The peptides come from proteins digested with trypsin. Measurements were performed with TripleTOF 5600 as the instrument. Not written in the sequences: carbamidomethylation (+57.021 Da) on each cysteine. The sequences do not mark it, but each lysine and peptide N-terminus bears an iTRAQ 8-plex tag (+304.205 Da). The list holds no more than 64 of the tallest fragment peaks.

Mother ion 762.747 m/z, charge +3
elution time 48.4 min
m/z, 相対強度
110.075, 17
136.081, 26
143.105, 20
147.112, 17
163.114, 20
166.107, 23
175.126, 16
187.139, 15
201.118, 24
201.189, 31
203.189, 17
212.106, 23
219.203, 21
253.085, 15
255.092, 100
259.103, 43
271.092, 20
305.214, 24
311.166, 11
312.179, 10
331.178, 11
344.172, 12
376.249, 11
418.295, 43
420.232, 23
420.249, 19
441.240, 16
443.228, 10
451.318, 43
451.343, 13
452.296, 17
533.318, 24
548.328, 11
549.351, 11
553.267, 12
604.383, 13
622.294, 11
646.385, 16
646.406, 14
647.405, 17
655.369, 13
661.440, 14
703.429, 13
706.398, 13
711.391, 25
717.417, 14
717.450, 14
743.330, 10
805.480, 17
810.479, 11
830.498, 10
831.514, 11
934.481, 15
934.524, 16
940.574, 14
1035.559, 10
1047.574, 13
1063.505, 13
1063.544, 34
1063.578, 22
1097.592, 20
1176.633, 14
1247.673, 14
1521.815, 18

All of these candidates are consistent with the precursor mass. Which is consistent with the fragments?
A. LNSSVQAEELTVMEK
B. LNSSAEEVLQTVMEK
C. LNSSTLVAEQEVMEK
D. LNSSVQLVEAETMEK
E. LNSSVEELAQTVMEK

Option: E; peptide: LNSSVEELAQTVMEK.

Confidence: 0.99
Peak labels: {"418.295": "b1", "451.318": "y1", "706.398": "b4", "711.391": "y3", "805.480": "b5", "810.479": "y4", "934.524": "b6", "1035.559": "a7", "1063.544": "b7", "1176.633": "b8", "1247.673": "b9"}